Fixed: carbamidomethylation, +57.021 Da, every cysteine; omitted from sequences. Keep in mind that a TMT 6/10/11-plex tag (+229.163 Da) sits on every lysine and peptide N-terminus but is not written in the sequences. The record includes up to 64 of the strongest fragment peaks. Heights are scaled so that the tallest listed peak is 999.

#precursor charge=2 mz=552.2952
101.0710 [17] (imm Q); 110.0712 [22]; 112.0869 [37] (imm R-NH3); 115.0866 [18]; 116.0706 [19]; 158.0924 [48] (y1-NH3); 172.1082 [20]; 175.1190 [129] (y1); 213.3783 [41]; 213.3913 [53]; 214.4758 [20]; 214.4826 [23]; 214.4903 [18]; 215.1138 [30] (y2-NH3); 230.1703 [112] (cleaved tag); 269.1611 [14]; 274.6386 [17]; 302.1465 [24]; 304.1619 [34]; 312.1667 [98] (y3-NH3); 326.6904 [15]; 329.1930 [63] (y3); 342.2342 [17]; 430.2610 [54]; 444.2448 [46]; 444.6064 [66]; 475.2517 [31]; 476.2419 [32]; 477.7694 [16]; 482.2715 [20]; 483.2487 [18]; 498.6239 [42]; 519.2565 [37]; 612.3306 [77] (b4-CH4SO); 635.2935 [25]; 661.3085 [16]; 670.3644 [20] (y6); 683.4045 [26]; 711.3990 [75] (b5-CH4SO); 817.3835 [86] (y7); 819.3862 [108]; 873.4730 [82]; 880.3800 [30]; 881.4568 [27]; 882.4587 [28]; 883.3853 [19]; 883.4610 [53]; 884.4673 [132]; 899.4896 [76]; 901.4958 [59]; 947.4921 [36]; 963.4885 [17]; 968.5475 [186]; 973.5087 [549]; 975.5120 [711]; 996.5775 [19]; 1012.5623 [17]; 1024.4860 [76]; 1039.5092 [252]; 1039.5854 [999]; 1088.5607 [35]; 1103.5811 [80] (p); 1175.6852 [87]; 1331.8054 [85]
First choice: GM[+15.9949]NQVPGR (confidence 90%)
Calculated mass: 1102.5756 Da; Precursor error: +0.2 ppm; Intensity explained: 16%; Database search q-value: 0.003; From protein: WD repeat-containing protein 91 (WDR91, A4D1P6); Protein positions: 534-541; Species: Homo sapiens; Order not shown by the fragments: N3-V5, P6-G7

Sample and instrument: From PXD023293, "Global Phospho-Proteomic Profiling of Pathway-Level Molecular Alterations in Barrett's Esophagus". In terms of species, the sample is from Homo sapiens. Digestion: trypsin. MS used: Q Exactive HF-X. The peak lists were processed by MaxQuant, which moves fragments of known charge to their 1+ m/z.